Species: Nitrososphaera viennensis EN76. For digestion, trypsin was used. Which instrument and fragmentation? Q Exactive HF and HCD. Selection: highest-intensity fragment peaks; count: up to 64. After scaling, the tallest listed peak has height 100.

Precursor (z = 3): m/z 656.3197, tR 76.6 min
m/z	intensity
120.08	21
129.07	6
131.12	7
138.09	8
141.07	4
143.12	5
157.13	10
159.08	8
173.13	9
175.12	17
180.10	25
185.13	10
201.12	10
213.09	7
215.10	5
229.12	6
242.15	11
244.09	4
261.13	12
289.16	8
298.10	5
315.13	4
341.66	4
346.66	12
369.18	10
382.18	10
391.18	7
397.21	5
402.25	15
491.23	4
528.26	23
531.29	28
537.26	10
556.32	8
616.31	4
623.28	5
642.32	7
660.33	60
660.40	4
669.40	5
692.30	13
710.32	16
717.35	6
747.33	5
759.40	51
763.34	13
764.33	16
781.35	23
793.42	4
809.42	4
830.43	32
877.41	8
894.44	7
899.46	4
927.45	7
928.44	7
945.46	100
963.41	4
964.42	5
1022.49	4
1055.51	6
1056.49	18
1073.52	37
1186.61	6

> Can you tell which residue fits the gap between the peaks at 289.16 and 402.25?
Observed 113.09, residue mass 113.08, matched to leucine or isoleucine (L/I).

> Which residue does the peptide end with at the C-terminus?
R, arginine.

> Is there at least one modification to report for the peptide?
Yes (oxidation on M2 and deamidation on N10).

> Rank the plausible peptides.
#1 LM(+15.99)FTNSALQN(+0.98)AVEELNR (firm, 99%)

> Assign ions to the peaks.
y1 175.12
y2 289.16
y3 402.25
y4 531.29
y5 660.33
y6 759.40
y7 830.43
y8 945.46
y9 1073.52
y9++ 537.26
y10 1186.61
b2 261.13
b5 623.28
b6 710.32
b7 781.35
b8 894.44
b9 1022.49
y5-H2O 642.32
y8-NH3 928.44
y9-H2O 1055.51
y9-NH3 1056.49
y9-H2O++ 528.26
b4-H2O 491.23
b6-H2O 692.30
b7-CH4SO 717.35
b7-H2O 763.34
b7-NH3 764.33
b8-NH3 877.41
int SA-H2O 141.07
int AL-CO 157.13
int SA 159.08
int AL 185.13
int VE-CO 201.12
int VE 229.12
int LQ 242.15
int QN(+0.98) 244.09
int QN(+0.98)A 315.13
F immonium 120.08